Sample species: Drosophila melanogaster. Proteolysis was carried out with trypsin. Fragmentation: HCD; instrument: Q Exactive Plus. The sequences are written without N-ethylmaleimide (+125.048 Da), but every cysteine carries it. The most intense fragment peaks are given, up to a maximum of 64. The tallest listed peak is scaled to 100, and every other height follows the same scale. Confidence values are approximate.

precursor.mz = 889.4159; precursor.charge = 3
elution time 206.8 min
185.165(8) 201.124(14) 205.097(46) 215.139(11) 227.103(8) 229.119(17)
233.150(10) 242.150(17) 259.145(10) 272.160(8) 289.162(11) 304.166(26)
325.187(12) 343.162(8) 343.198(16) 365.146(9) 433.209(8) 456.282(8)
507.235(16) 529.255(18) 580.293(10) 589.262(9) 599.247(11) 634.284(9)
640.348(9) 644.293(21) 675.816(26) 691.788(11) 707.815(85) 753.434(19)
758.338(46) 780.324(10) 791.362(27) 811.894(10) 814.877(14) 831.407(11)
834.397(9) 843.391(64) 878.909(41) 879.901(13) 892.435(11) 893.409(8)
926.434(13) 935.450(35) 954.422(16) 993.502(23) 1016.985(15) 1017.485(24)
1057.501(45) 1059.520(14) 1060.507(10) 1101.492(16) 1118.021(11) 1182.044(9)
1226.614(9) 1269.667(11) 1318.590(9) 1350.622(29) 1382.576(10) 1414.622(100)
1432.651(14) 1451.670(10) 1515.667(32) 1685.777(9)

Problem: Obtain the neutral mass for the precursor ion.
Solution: The value is 2665.226 Da, the product of (m/z − 1.00728) and 3.

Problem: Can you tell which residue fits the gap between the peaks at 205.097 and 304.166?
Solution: They sit 99.069 apart, and that matches valine (V) (residue mass 99.068).

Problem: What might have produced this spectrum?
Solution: GFVENSYLAGLTPSEFYFHAM[Oxidation]GGR (prob. 0.99)

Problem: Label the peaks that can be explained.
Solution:
289.162 → y3 +GGR
507.235 → y5 +AM[Oxidation]
644.293 → y6 +H
791.362 → y7 +F
954.422 → y8 +Y
1101.492 → y9 +F
1414.622 → y12 +PSE
707.815 → y12++
1515.667 → y13 +T
758.338 → y13++
814.877 → y14++ +L
1685.777 → y15 +G
843.391 → y15++
878.909 → y16++ +A
935.450 → y17++ +L
1016.985 → y18++ +Y
1060.507 → y19++ +S
1182.044 → y21++ +EN
205.097 → b2 +GF
304.166 → b3 +V
433.209 → b4 +E
634.284 → b6 +NS
580.293 → y6-CH4SO
1350.622 → y12-CH4SO
675.816 → y12-CH4SO++
1451.670 → y13-CH4SO
780.324 → b7-NH3
893.409 → b8-NH3
201.124 → int(VE-CO)
215.139 → int(LT)
229.119 → int(VE)
242.150 → int(LAG)
272.160 → int(GLT)
343.162 → int(VEN)
343.198 → int(AGLT)
365.146 → int(NSY)
1017.485 → y18++ isotope

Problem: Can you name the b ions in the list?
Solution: b2, b3, b4 and b6.

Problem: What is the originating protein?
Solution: DNA-directed RNA polymerase II subunit RPB1 (Polr2A, P04052), residues 813 to 836; it is shared, with other genes numbering 1.